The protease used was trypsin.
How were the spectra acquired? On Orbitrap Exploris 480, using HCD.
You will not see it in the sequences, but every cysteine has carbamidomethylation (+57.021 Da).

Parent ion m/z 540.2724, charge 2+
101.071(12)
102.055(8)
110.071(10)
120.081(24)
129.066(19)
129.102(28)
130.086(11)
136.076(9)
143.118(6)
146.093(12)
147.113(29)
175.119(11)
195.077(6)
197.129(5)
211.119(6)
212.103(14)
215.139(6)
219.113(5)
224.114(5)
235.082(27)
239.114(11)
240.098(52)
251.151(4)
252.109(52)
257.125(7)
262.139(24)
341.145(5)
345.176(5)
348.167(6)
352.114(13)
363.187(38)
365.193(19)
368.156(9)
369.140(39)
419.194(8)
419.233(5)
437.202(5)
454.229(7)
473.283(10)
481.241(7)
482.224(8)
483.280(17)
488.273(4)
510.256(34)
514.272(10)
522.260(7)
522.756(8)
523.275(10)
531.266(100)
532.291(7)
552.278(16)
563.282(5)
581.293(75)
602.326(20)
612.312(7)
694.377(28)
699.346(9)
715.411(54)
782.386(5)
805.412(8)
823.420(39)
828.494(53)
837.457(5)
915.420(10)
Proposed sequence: QQEIAFTDK
Confidence: 0.99
Modifications: none; Molecular formula: C47H74N12O17; Precursor mass error: +0.7 ppm; Bond coverage: 7 of 8; Residues the ladder does not order: none
Peak labels: 531.266 -> parent-H2O²⁺, 581.293 -> y5, 240.098 -> b2-NH3, 369.140 -> b3-NH3, 823.420 -> y7, 363.187 -> y3, 510.256 -> y4, 147.113 -> y1, 694.377 -> y6, 129.102 -> y1-H2O, 120.081 -> immonium F, 262.139 -> y2, 552.278 -> b5-H2O, 101.071 -> a1, 130.086 -> y1-NH3, 239.114 -> b2-H2O, 915.420 -> b8-H2O, 368.156 -> b3-H2O, 699.346 -> b6-H2O, 102.055 -> immonium E, 805.412 -> y7-H2O, 482.224 -> b4-NH3, 481.241 -> b4-H2O, 257.125 -> b2, 219.113 -> internal AF, 345.176 -> y3-H2O, 563.282 -> y5-H2O
Another precursor seems to contribute: NHLLEANLR/2 at m/z 540.30, with 175.119 -> y1, 252.109 -> b2, 365.193 -> b3, 473.283 -> y4, 602.326 -> y5, 715.411 -> y6, 828.494 -> y7